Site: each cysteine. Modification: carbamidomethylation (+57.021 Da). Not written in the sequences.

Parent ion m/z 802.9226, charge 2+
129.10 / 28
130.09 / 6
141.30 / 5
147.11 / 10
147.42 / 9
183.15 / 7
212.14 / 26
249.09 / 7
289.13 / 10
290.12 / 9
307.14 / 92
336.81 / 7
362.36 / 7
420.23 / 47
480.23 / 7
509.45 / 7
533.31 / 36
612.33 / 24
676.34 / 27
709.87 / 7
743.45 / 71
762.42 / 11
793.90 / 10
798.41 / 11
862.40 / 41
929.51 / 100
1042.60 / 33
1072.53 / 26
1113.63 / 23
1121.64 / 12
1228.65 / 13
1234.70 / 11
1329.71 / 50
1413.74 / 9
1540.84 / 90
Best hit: KM[Oxidation]TDAIGEPILLCK
P(correct): 99%
PTMs: oxidation on M2; Molecular formula: C69H121N17O22S2; Monoisotopic mass: 1603.8314 Da; Intensity explained: 74%; Bonds covered: 10 of 13; From protein: Asparagine--tRNA ligase, cytoplasmic (LOC113503013, A0A7E5WIQ6); Location: 432-445; Protein's organism: Trichoplusia ni; Order not fixed by the main ion series: K1-M2, T3-D4, G7-E8
Explained peaks: 929.51: y8 | 307.14: y2 | 743.45: y6 | 1329.71: y12 | 420.23: y3 | 862.40: b8 | 533.31: y4 | 1042.60: y9 | 129.10: y1-H2O | 676.34: b6 | 1072.53: b10 | 212.14: b2-CH4SO | 1113.63: y10 | 1234.70: b12-CH4SO | 289.13: y2-H2O | 147.11: y1 | 290.12: y2-NH3 | 480.23: b9++ | 249.09: internal M[Oxidation]T | 130.09: y1-NH3

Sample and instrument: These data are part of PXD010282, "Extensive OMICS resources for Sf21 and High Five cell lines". Species listed for the study: Spodoptera frugiperda and Trichoplusia ni. Proteogenomic resource study building genome assemblies and gene predictions for the insect cell lines Sf21 (Spodoptera frugiperda) and High Five (Trichoplusia ni). Deep proteomes of each cell line were acquired to validate predicted genes; there is no experimental treatment. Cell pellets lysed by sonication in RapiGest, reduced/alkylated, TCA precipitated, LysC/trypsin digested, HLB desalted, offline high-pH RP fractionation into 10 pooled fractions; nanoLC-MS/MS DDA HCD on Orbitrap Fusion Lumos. The sample: strain: High Five; material: cells; extract: tryptic peptides, high pH reversed-phase prefractionated; method: MaxQuant Andromeda peak list, HCD FTMS. Protein digestion was performed with trypsin. The software merged each recognised isotope cluster into one peak at charge 1.